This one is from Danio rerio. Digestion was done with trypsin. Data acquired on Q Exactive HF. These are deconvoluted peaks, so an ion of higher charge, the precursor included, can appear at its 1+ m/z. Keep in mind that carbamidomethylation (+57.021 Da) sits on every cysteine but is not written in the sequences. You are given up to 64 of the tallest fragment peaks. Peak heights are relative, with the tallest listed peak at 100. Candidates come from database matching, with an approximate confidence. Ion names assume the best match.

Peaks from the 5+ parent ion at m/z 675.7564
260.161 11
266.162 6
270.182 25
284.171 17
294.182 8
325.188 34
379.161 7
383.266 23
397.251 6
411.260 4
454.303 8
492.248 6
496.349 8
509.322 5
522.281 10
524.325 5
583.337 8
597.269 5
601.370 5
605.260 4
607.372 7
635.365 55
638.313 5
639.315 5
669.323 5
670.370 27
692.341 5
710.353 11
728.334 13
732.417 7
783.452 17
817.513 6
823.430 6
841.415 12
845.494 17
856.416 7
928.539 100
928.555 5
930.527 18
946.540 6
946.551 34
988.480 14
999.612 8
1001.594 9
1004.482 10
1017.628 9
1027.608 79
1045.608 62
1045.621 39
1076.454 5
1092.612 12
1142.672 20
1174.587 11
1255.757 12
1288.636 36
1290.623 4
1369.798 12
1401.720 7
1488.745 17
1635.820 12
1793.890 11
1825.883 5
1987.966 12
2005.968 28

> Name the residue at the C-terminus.
Lysine [K].

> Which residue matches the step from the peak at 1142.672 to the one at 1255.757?
The gap equals 113.085 and corresponds to leucine or isoleucine (L/I), which has a residue mass of 113.084.

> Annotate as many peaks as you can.
y2 at 284.17 | y4 at 583.34 | y5 at 670.37 | y6 at 783.45 | y7 at 930.53 | y9 at 1174.59 | y10 at 1288.64 | y11 at 1401.72 | y12 at 1488.75 | y13 at 1635.82 | y15 at 1793.89 | y17 at 2005.97 | y17+++ at 669.32 | b4 at 522.28 | b5 at 635.37 | b6 at 732.42 | b7 at 845.49 | b8 at 946.55 | b9 at 1045.62 | b10 at 1142.67 | b11 at 1255.76 | b12 at 1369.80 | y2-H2O at 266.16 | y17-H2O at 1987.97 | b8-H2O at 928.54 | b9-H2O at 1027.61 | a5 at 607.37 | a9 at 1017.63 | int. PIN at 325.19 | int. PITV at 411.26 | int. PDGTFS at 605.26

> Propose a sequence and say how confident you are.
RDIHLPITVPINPDGTFSINEDFLSWIHK, confident